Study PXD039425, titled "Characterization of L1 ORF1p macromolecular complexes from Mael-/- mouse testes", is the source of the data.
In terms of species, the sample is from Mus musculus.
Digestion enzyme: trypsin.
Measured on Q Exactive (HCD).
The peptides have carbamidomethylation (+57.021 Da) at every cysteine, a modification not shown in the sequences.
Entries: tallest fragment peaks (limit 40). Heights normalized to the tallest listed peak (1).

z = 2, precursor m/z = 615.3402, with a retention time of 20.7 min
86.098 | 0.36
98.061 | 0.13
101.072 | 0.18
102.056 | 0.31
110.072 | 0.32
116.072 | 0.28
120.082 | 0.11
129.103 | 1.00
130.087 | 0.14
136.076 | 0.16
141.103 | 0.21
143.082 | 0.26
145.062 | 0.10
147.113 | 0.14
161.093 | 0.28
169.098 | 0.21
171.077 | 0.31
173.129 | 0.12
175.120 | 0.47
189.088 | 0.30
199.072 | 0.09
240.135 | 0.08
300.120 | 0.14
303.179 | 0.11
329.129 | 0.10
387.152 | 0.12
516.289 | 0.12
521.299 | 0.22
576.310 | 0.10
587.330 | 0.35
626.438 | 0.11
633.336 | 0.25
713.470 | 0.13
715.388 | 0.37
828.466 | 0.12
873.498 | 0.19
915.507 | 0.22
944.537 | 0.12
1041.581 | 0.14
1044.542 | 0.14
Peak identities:
| m/z | ion |
|---|---|
| 147.113 | y1 +K |
| 626.438 | y5 |
| 713.470 | y6 +S |
| 873.498 | y7 +C |
| 944.537 | y8 +A |
| 521.299 | y9^2 +P |
| 189.088 | b2 +ST |
| 129.103 | y1-18 |
| 130.087 | y1-17 |
| 171.077 | b2-18 |
| 161.093 | a2 |
| 329.129 | internal PAC |
| 86.098 | immonium L/I |
ID: STPACSPILRK [very strong]
Modifications: only the fixed ones
Precursor error: +4.9 ppm
Intensity explained: 39%
Protein: Protein Aster-B (Gramd1b, Q80TI0)
Location: 16-26
Organism: Mus musculus
Stretches of unproven order: S1-T2, P7-R10